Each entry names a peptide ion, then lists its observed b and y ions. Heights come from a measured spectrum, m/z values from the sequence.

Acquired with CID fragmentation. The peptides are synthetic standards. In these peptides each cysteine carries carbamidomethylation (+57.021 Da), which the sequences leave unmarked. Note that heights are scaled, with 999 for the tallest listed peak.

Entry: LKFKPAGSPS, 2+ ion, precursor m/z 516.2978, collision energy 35
(790.409,999) y8
(463.777,350) b9²⁺
(242.186,190) b2
(459.756,170) y9²⁺
(643.341,130) y7
(389.255,100) b3
(685.440,60) b6
(347.156,40) y4
(742.461,40) b7
(203.103,30) y2
(290.135,30) y3
(371.734,30) b7²⁺
(418.193,30) y5
(829.493,30) b8
(343.223,20) b6²⁺
(395.708,20) y8²⁺
(926.546,20) b9
(415.250,10) b8²⁺
(614.402,10) b5
(918.504,10) y9

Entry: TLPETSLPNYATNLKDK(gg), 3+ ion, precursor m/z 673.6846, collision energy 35
(903.489,999) y7
(902.957,594) y15²⁺
(215.139,54) b2
(639.328,54) y10²⁺
(590.801,27) y9²⁺
(739.386,27) y12²⁺
(789.910,27) y13²⁺

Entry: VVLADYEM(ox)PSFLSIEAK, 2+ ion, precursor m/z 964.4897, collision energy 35
(991.546,999) y9
(937.434,440) b8
(865.421,370) y15²⁺
(1138.581,330) y10
(1267.624,270) y11
(1268.587,250) b11
(547.309,160) y5
(1545.714,160) y13
(1430.687,150) y12
(660.393,120) y6
(661.356,120) b6
(790.398,120) b7
(1381.671,110) b12
(808.879,70) y14²⁺
(347.193,60) y3
(807.461,60) y7
(1616.751,60) y14
(460.277,50) y4
(498.292,50) b5
(1581.787,50) b14
(894.493,40) y8
(1710.829,40) b15
(383.265,30) b4
(773.361,30) y13²⁺
(1121.518,30) b10
(1468.703,30) b13
(312.228,20) b3
(715.847,20) y12²⁺
(914.956,20) y16²⁺
(1729.835,20) y15
(1781.867,20) b16